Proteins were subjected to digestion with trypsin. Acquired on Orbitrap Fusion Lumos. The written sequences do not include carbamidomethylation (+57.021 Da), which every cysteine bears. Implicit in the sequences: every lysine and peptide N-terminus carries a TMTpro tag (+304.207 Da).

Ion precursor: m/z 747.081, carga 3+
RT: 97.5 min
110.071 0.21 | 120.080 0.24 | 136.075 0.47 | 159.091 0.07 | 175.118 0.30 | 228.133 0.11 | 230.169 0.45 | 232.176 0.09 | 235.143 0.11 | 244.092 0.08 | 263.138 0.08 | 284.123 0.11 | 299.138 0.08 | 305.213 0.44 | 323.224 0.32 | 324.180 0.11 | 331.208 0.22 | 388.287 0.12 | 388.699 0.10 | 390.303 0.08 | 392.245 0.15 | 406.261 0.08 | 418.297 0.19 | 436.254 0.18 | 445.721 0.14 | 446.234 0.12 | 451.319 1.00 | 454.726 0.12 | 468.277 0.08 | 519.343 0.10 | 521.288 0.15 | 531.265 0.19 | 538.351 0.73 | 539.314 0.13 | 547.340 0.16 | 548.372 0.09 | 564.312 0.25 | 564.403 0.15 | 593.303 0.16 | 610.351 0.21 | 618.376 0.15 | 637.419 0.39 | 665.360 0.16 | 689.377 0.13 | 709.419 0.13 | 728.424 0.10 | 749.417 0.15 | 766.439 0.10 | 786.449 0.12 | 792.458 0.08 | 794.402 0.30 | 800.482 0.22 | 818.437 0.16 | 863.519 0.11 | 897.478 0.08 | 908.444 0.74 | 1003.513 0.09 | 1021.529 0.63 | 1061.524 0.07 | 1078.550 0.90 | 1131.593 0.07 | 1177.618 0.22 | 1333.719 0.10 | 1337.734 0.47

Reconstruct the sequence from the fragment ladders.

With a charge of 3+, the precursor at m/z 747.081 amounts to 2238.221 Da as a neutral molecule.

Stepping through the y ions from the C-terminus, beginning from water plus a proton (19.018):
y1 451.319: +432.301 = K(+304.21)
y2 538.351: +87.032 = S
y3 637.419: +99.068 = V
y4 800.482: +163.063 = Y
The whole peptide (MH+) lies 1438.75 above the last y ion, matching an open gap

Reading the b ions from the N-terminus, with a proton (1.007) as the start:
b1 436.254: +435.247 = M with the terminal +304.21
b2 564.312: +128.058 = Q
b3 665.360: +101.048 = T
b4 794.402: +129.042 = E
b5 908.444: +114.042 = N
b6 1021.529: +113.085 = L/I
b7 1078.550: +57.021 = G
b8 1177.618: +99.068 = V

Between the cleavages of b 1177.618 and y 800.482, by the precursor mass: 262.14 = a gap that could be V + Y

What the steps support is MQTENLGV(262.14 Da)YVSK; they leave the rest open. Leu and Ile weigh the same, so both are written L.

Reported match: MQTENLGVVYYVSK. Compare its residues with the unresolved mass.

The gap of 262.14 is VY, calculated 262.132.
Peptide mass: 2238.222 Da (calculated).

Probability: 99%
Explained peaks:
451.319 → y1+
1078.550 → b7+
908.444 → b5+
538.351 → y2+
1021.529 → b6+
136.075 → Y immonium
305.213 → intact tag
637.419 → y3+
794.402 → b4+
564.312 → b2+
800.482 → y4+
1177.618 → b8+
436.254 → b1+
665.360 → b3+
228.133 → NL internal
235.143 → VY-CO internal
1003.513 → b6-H2O+
244.092 → EN internal
263.138 → VY internal
1061.524 → b7-NH3+